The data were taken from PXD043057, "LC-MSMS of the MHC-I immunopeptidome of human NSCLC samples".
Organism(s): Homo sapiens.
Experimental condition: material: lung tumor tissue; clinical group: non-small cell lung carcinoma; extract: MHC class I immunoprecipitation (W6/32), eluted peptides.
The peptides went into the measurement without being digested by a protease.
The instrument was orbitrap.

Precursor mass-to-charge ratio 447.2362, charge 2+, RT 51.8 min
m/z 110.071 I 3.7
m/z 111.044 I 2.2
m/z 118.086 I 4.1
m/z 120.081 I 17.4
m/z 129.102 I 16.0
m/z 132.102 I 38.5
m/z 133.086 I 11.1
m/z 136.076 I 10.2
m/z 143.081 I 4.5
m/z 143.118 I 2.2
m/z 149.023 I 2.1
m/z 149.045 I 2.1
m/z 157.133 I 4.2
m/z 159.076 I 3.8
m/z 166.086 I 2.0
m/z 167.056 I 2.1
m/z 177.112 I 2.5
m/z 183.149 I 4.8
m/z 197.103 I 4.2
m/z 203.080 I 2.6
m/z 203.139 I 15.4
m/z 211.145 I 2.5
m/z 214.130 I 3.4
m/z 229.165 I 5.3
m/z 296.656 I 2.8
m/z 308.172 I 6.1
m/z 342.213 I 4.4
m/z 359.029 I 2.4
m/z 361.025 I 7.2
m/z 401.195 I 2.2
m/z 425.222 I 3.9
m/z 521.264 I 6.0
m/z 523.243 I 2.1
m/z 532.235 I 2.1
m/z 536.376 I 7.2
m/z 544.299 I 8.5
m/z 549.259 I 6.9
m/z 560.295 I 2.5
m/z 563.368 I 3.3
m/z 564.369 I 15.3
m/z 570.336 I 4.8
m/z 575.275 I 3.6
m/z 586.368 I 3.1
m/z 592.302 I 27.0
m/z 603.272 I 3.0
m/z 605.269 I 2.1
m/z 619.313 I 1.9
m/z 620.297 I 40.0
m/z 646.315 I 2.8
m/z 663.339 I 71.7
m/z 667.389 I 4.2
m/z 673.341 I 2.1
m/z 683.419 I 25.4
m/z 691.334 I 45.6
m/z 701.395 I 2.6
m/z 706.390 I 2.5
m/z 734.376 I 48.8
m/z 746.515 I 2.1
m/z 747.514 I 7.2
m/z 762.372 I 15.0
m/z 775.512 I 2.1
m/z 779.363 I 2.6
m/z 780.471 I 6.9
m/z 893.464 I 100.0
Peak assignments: imm. F at 120.08, y1 at 132.10, b2-NH3 at 197.10, y2 at 203.14, b2 at 214.13, b4-NH3 at 401.20, a5 at 521.26, b5-NH3 at 532.24, b5 at 549.26, a6 at 592.30, b6-NH3 at 603.27, b6 at 620.30, a7 at 663.34, b7 at 691.33, a8 at 734.38, b8 at 762.37, prec at 893.46
ID: GRFGMAAAL
Reliability: very high
Mods: none | Molecular formula: C39H64N12O10S | Intensity explained: 66% | Bonds covered: 5 of 8 | Taxon: Homo sapiens | Neutral mass: 892.458 Da